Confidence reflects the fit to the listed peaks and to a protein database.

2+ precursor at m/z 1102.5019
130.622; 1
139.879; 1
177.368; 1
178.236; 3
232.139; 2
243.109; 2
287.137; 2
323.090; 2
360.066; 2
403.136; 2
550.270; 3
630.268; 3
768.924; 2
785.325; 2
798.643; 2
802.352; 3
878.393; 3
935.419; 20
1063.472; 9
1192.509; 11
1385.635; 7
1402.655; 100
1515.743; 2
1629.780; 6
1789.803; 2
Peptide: TANQC[+57.0215]NLPIEQGPC[+57.0215]AGNFGR [near certain, 99%]
Molecular formula: C90H142N30O31S2 | Error: -0.3 ppm | Explained intensity: 91% | Bond coverage: 11 of 19 | Order taken from the database: T1-N3, P8-I9, P13-A15, G16-F18, G19-R20
Fragment ions:
mz,ion
232.139,y2
243.109,int(NQ)
287.137,b3
403.136,int(NQC[+57.0215])
550.270,y5
785.325,b7-NH3
802.352,b7
878.393,y8
935.419,y9
1063.472,y10
1192.509,y11
1385.635,y13-NH3
1402.655,y13
1515.743,y14
1629.780,y15
1789.803,y16

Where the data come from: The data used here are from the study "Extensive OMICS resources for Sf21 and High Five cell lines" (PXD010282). The study's record names Spodoptera frugiperda and Trichoplusia ni. Sample conditions: strain: High Five; material: cells; extract: tryptic peptides, high pH reversed-phase prefractionated; method: MaxQuant Andromeda peak list, HCD FTMS. Protein digestion was performed with trypsin. The software merged each recognised isotope cluster into one peak at charge 1.